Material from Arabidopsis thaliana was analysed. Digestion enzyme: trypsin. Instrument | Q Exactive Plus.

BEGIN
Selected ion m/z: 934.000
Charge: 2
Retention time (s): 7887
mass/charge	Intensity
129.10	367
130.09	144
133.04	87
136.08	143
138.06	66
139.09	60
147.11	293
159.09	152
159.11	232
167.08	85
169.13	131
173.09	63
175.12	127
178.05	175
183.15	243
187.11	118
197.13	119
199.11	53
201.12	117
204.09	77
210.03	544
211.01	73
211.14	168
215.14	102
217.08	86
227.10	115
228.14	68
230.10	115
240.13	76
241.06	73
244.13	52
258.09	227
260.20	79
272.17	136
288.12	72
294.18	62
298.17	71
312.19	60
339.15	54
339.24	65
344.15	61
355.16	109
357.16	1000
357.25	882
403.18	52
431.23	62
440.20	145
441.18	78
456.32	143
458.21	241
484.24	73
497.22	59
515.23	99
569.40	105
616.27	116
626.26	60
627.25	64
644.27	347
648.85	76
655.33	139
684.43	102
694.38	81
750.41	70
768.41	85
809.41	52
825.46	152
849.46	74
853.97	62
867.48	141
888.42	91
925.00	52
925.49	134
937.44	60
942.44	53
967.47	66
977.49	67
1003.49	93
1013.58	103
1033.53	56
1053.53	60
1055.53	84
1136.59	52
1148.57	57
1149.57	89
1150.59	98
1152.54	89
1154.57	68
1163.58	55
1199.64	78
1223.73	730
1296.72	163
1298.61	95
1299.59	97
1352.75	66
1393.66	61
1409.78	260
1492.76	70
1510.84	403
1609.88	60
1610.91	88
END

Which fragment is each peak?
y1+ +K 147.11; y2+ +I 260.20; y3+ +P 357.25; y4+ +V 456.32; y5+ +I 569.40; y6+ +D 684.43; y9+ +TID 1013.58; y11+ +PL 1223.73; y12+ +E 1352.75; y13+ +G 1409.78; y14+ +T 1510.84; y16++ +PV 853.97; b2+ +C(cam)P 258.09; b3+ +V 357.16; b4+ +T 458.21; b5+ +G 515.23; b6+ +E 644.27; y1-H2O+ 129.10; y1-NH3+ 130.09; y3-H2O+ 339.24; b3-H2O+ 339.15; b4-H2O+ 440.20; b5-H2O+ 497.22; b6-H2O+ 626.26; b9-H2O+ 937.44; b13-H2O+ 1393.66; a1+ 133.04; a2+ 230.10; a6+ 616.27; p-NH3++ 925.49; PV-CO internal 169.13; PL-CO internal 183.15; PV internal 197.13; EP-CO internal 199.11; VT internal 201.12; PL internal 211.14; LT internal 215.14; EP internal 227.10; TGE internal 288.12; PLT-H2O internal 294.18; PVT internal 298.17; PLT internal 312.19; IDD internal 344.15; PVTGE internal 484.24; PLTIDD internal 655.33

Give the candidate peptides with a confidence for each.
C(cam)PVTGEPLTIDDIVPIK
Assignment confidence: confident

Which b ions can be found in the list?
b2, b3, b4, b5 and b6.